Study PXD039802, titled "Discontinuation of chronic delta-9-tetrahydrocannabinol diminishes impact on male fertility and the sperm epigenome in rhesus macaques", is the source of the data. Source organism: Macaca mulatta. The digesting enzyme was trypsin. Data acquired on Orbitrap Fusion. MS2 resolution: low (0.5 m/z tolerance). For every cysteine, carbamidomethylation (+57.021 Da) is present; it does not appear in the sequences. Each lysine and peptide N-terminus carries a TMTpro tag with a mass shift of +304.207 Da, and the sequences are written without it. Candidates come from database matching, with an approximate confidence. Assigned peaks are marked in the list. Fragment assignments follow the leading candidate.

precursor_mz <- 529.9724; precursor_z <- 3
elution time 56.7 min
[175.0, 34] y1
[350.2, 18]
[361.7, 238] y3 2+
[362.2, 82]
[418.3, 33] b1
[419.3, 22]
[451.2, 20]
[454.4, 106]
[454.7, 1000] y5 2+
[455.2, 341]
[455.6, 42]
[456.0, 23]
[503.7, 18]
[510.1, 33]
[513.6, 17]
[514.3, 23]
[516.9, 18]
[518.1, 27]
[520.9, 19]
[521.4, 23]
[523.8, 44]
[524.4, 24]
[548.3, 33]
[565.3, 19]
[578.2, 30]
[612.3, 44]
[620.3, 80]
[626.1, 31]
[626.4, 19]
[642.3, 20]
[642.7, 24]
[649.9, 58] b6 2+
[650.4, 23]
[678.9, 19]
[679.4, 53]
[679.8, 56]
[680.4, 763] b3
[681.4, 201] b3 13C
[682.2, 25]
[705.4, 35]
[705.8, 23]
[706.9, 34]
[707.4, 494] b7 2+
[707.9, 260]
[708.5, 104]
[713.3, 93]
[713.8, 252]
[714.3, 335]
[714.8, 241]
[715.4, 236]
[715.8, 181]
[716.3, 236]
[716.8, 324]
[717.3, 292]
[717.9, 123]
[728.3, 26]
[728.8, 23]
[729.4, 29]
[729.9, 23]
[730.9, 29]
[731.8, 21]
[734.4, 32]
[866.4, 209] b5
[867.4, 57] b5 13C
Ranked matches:
1) LFDADKDR: near certain, 99%
Modifications: only the fixed ones
Chemical formula: C58[13C]14H116N14[15N]4O21
Theoretical neutral mass: 1586.8914 Da
Mass error: +2.5 ppm
Share of listed intensity explained: 42%
Bonds covered: 5 of 7
Source protein: Glucose-6-phosphate isomerase (GPI, A0A1D5Q5F5)
Location: 71-78
Measured neutral mass: 1586.895 Da
Residues the ladder does not order: F2-D3, A4-D5